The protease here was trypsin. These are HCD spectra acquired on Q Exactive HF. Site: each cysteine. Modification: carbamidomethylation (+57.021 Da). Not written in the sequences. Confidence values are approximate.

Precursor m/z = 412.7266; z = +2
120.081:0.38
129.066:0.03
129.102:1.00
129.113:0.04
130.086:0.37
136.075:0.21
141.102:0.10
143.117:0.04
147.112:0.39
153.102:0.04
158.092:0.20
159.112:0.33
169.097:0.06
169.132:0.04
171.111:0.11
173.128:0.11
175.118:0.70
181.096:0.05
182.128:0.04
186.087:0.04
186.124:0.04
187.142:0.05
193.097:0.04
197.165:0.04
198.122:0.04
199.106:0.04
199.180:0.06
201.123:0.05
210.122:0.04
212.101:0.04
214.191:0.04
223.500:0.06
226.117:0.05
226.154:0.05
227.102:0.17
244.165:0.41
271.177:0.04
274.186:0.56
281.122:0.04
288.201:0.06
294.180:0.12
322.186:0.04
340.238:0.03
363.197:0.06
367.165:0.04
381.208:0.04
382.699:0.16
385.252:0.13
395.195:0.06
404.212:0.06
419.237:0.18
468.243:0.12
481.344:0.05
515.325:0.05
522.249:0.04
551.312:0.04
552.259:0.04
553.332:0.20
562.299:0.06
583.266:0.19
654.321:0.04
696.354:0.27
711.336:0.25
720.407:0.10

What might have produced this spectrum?
1. KLDSSFK	0.99

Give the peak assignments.
147.112,y1 +K
294.180,y2 +F
381.208,y3 +S
468.243,y4 +S
583.266,y5 +D
696.354,y6 +L
129.102,y1-H2O
130.086,y1-NH3
363.197,y3-H2O
214.191,a2
404.212,prec-NH3++
120.081,imm F

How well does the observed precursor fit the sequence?
The calculated m/z equals 412.7293; accordingly, the error equals -6.4 ppm.